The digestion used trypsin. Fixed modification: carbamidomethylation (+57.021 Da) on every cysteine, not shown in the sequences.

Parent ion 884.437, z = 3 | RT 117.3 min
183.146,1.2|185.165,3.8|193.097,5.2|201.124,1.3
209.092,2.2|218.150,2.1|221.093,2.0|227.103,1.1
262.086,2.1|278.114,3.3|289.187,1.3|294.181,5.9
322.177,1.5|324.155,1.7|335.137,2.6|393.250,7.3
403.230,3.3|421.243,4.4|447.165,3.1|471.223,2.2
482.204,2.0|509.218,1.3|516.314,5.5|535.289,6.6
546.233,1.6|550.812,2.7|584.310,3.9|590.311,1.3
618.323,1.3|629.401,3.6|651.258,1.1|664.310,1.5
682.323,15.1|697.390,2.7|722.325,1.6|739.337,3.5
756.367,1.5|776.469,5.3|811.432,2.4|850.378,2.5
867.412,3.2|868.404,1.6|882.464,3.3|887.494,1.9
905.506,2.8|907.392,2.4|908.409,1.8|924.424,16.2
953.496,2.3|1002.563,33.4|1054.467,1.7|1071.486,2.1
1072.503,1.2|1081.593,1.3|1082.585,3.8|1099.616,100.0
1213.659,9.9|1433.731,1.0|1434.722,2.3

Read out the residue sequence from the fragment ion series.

Precursor (3+) at m/z 884.437: neutral mass 2650.289 Da.

y series (read from the C-terminus; start 19.018, water plus a proton):
y2 218.150: +199.132 = maybe A + K; order not shown
y3 289.187: +71.037 = A
y4 403.230: +114.043 = N
y5 516.314: +113.084 = L/I
y6 629.401: +113.087 = L/I
y7 776.469: +147.068 = F
y8 905.506: +129.037 = E
y9 1002.563: +97.057 = P
y10 1099.616: +97.053 = P
y11 1213.659: +114.043 = N
y13 1433.731: +220.072 = maybe G + Y; order not shown
Last y ion to MH+: 1217.57 = a stretch that the mass alone does not identify

b ladder, read from the N-terminal end, beginning with a proton (1.007):
b2 209.092: +208.085 = maybe A + H; order not shown
b3 322.177: +113.085 = L/I
b4 421.243: +99.066 = V
b5 535.289: +114.046 = N
b6 682.323: +147.034 = M(+15.99)
b7 739.337: +57.014 = G
b8 867.412: +128.075 = Q
b9 924.424: +57.012 = G
b10 1071.486: +147.062 = F

From b 1071.486, y 1433.731 and the neutral mass: 147.09 = F

Partial sequence: {208.085}LVNM(ox)GQGFF{220.072}NPPEFLLNA{199.132}. Leu and Ile weigh the same, so both are written L.

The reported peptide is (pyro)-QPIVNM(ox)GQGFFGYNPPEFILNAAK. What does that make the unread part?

208.085: (pyro)-QP, 208.085 by calculation
220.072: GY, 220.085 by calculation
199.132: AK, 199.132 by calculation
The whole peptide comes to 2650.289 Da, against 2650.289 measured.

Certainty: 0.99
Ions assigned:
193.097	GY-CO internal
201.124	y2-NH3
209.092	b2
218.150	y2
221.093	GY internal
227.103	PE internal
262.086	NM(ox) internal
278.114	YN internal
289.187	y3
294.181	a3
322.177	b3
324.155	PPE internal
335.137	GYN internal
393.250	a4
403.230	y4
421.243	b4
447.165	NM(ox)GQ internal
471.223	PPEF internal
482.204	FGYN internal
516.314	y5
535.289	b5
584.310	PPEFI internal
618.323	b6-CH4SO
629.401	y6
664.310	b6-H2O
682.323	b6
697.390	PPEFIL internal
722.325	b7-NH3
739.337	b7
776.469	y7
850.378	b8-NH3
867.412	b8
887.494	y8-H2O
905.506	y8
907.392	b9-NH3
924.424	b9
1002.563	y9
1054.467	b10-NH3
1071.486	b10
1081.593	y10-H2O
1082.585	y10-NH3
1099.616	y10
1213.659	y11
1433.731	y13